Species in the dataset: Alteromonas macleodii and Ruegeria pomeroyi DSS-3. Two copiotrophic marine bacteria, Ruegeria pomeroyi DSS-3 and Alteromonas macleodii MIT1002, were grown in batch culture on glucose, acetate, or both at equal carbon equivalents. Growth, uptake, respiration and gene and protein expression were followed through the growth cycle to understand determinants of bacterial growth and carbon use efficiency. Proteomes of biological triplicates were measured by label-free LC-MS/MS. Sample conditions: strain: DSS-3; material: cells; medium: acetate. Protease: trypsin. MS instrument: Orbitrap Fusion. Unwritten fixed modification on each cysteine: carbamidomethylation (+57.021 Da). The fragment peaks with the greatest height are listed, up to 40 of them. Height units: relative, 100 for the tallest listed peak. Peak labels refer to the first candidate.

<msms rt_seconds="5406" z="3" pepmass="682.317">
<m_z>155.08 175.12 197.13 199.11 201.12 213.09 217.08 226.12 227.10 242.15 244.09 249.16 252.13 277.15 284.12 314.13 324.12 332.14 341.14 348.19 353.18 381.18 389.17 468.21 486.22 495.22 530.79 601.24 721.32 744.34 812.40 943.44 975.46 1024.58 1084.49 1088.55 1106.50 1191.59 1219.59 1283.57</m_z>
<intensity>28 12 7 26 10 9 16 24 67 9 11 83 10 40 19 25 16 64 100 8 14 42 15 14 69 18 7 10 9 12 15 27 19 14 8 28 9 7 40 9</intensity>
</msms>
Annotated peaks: 332.14 y3 +PES; 389.17 y4 +G; 486.22 y5 +P; 601.24 y6 +D; 277.15 b2 +LY; 348.19 b3 +A; 975.46 b9; 1088.55 b10 +L; 1219.59 b11 +M; 217.08 y2-H2O; 314.13 y3-H2O; 468.21 y5-H2O; 249.16 a2; 1191.59 a11; 155.08 internal-PG; 199.11 internal-PE-CO; 213.09 internal-DP; 226.12 internal-PQ; 227.10 internal-PE; 244.09 internal-QD; 252.13 internal-PGP; 284.12 internal-GPE; 341.14 internal-PQD; 381.18 internal-PGPE; 495.22 internal-PQDPG
Candidate: LYAQGTGHFLMPQDPGPES, 0.99
Modifications: none; Elemental formula: C91H133N23O29S; Explained intensity: 81%; Bonds covered: 9 of 18; Protein match: Thioesterase family protein (SPO2910, Q5LPD8); Taxon: Ruegeria pomeroyi; Measured neutral mass: 2043.929 Da